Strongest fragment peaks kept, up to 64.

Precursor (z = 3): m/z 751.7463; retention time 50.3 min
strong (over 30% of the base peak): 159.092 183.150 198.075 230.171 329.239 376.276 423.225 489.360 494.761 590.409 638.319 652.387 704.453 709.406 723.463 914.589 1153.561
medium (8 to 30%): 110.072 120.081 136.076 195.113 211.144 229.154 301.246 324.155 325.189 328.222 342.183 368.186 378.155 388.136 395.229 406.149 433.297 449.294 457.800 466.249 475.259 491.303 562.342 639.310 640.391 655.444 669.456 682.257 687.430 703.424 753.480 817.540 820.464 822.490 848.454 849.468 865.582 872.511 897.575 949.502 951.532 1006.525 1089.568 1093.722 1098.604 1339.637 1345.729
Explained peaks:
  376.28 y1
  489.36 y2
  590.41 y3
  704.45 y4
  817.54 y5
  914.59 y6
  457.80 y6²⁺
  638.32 b3
  848.45 b5
  949.50 b6
  1006.53 b7
  1153.56 b8
  1339.64 b9
  687.43 y4-NH3
  1089.57 b8-CH4SO
  820.46 a5
  183.15 int. PL-CO
  211.14 int. PL
  325.19 int. PIN
  120.08 imm. F
  159.09 imm. W
  230.17 tag ion
ID: [TMT6plex]-FTC[Carbamidomethyl]PLTGM[Oxidation]WPINTLK[TMT6plex]
Probability correct: 99%
Not ruled out: -
Precursor error: +3.0 ppm
Bond coverage: 11 of 14
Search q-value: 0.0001
From protein: Beta-2-glycoprotein 1 (Apoh, A6HK92)
Location: 64-78
Neutral mass: 2252.217 Da

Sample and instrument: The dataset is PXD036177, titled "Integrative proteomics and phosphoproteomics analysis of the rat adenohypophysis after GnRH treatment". Sampled organism(s): Rattus norvegicus. Sample conditions: material: adenohypophysis; multiplexed conditions: negative control and GnRH (gonadorelin) treated. Protease for the digest: trypsin. The instrument was Q Exactive HF, and the fragmentation method was HCD.